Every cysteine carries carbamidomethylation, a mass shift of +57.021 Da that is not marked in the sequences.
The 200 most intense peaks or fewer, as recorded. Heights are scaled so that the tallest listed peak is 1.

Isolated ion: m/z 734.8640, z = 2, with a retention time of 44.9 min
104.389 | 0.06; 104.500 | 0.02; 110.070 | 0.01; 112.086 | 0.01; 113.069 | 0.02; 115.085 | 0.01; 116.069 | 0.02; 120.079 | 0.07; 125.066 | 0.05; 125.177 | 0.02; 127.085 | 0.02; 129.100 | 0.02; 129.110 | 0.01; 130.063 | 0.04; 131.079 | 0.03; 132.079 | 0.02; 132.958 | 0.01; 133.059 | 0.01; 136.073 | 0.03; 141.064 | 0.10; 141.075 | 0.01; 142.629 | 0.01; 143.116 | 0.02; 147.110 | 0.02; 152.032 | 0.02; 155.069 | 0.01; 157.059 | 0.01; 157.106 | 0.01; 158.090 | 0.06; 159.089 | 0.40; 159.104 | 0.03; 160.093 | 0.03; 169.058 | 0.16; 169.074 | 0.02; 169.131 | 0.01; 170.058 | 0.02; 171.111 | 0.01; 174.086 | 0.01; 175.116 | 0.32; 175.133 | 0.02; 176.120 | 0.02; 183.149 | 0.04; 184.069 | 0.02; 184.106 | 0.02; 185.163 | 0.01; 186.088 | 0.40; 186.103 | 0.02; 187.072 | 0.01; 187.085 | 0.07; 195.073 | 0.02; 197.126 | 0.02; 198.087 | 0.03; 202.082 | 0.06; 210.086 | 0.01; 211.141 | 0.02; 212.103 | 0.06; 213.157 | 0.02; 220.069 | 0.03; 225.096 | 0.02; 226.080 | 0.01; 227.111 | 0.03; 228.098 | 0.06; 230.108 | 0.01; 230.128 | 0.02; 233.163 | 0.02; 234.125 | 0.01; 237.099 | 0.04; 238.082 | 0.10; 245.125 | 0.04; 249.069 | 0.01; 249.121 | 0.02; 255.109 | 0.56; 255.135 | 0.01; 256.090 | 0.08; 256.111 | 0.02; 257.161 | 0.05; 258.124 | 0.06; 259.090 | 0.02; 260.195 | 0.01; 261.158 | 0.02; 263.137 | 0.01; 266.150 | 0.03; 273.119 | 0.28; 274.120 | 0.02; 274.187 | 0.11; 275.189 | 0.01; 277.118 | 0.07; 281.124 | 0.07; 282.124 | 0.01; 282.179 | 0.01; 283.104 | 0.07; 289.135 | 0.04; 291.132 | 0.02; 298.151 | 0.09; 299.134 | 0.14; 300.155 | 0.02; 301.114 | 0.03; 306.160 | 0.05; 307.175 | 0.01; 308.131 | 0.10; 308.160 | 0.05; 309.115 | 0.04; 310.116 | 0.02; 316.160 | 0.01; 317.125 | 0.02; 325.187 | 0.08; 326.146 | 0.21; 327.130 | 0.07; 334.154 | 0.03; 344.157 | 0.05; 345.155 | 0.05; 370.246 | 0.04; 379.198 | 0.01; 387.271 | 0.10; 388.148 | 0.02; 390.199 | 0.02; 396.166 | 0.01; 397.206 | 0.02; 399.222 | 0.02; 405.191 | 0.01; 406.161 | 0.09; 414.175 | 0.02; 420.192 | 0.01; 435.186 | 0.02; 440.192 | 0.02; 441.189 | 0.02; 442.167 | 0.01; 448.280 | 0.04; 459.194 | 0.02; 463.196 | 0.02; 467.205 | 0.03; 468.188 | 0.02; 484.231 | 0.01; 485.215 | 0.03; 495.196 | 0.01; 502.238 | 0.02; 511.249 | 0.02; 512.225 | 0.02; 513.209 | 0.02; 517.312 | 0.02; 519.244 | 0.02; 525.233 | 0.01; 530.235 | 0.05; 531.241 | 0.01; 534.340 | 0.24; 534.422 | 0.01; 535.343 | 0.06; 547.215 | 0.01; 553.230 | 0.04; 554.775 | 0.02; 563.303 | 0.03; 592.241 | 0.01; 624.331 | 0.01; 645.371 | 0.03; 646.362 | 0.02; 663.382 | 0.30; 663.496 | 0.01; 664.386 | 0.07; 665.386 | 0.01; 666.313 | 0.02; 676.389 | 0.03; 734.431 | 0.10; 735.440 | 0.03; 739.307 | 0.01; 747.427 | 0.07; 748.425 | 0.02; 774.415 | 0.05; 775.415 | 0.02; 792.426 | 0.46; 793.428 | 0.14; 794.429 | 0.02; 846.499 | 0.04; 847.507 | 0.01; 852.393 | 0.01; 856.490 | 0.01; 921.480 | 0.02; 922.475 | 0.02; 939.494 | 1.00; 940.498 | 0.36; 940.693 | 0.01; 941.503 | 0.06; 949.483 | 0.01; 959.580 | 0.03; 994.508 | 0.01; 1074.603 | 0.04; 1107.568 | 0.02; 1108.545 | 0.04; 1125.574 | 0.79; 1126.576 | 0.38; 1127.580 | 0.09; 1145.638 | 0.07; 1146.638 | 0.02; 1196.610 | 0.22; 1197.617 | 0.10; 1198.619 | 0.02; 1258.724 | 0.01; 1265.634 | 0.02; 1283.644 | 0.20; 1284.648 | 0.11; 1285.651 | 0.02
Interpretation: ANSAWFEEFLVR [0.99]
Chemical formula: C69H97N17O19 | Intensity explained: 73% | Bonds covered: 10 of 11 | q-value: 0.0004
Ions assigned:
m/z 939.494: y7
m/z 1125.574: y8
m/z 255.109: b3-H2O
m/z 792.426: y6
m/z 186.088: b2
m/z 159.089: immonium W
m/z 1126.576: y8 isotope
m/z 940.498: y7 isotope
m/z 175.116: y1
m/z 663.382: y5
m/z 273.119: b3
m/z 534.340: y4
m/z 1196.610: y9
m/z 326.146: b4-H2O
m/z 1283.644: y10
m/z 169.058: b2-NH3
m/z 793.428: y6 isotope
m/z 1284.648: y10 isotope
m/z 274.187: y2
m/z 1197.617: y9 isotope
m/z 387.271: y3
m/z 406.161: int(FEE)
m/z 1127.580: y8 2nd isotope
m/z 256.090: b3-NH3
m/z 664.386: y5 isotope
m/z 327.130: b4-NH3
m/z 120.079: immonium F
m/z 277.118: int(FE)
m/z 941.503: y7 2nd isotope
m/z 202.082: int(NS)
m/z 535.343: y4 isotope
m/z 258.124: int(AW)
m/z 158.090: a2
m/z 344.157: b4
m/z 306.160: int(WF-CO)
m/z 345.155: int(SAW)
m/z 774.415: y6-H2O
m/z 257.161: y2-NH3
m/z 530.235: b5
m/z 245.125: a3
m/z 370.246: y3-NH3
m/z 1108.545: y8-NH3
m/z 553.230: int(FEEF)
m/z 334.154: int(WF)
m/z 160.093: immonium W isotope
m/z 645.371: y5-H2O
m/z 390.199: int(EFL)
m/z 261.158: int(FL)
m/z 921.480: y7-H2O
m/z 256.111: b3-H2O isotope
m/z 922.475: y7-H2O isotope
m/z 1198.619: y9 2nd isotope
m/z 513.209: b5-NH3
m/z 775.415: y6-H2O isotope
m/z 463.196: int(WFE)
m/z 512.225: b5-H2O
m/z 502.238: a5
m/z 274.120: b3 isotope
m/z 794.429: y6 2nd isotope
m/z 1285.651: y10 2nd isotope
m/z 1107.568: y8-H2O
m/z 519.244: int(EEFL)
m/z 517.312: y4-NH3
m/z 388.148: int(FEE-H2O)
m/z 249.121: int(FE-CO)
m/z 230.128: int(AW-CO)
m/z 176.120: y1 isotope
m/z 1265.634: y10-H2O
m/z 233.163: int(FL-CO)
m/z 554.775: y8-NH3 2+
m/z 646.362: y5-NH3
m/z 531.241: b5 isotope
m/z 316.160: a4
m/z 275.189: y2 isotope
m/z 174.086: int(NS-CO)
m/z 405.191: int(AWF)
m/z 592.241: int(WFEE)
m/z 112.086: immonium R-NH3
m/z 665.386: y5 2nd isotope
Probably co-isolated: NPIADLVALDSTLK (2+, m/z 735.41): b2 212.103, y2 260.195, b3 325.187, y4 448.280, b5 511.249, y5 563.303, b6 624.331, y6 676.389, y7 747.427, y8 846.499, y9 959.580, y10 1074.603, y11 1145.638, y12 1258.724

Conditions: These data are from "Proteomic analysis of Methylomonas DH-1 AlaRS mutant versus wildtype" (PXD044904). This one is from Methylomonas sp. The study asks why a single-point mutation (L219M) in alanyl-tRNA synthetase raises lactate tolerance in the methanotroph Methylomonas sp. DH-1. Whole-cell proteomes of strains carrying wild-type AlaRS or AlaRS L219M were compared under normal growth and lactate stress. Conditions of this sample: strain: DH-1; material: cells; medium: nitrate mineral salts medium with 20% methane. Proteolysis was carried out with trypsin. Instrument: Q Exactive Plus, HCD.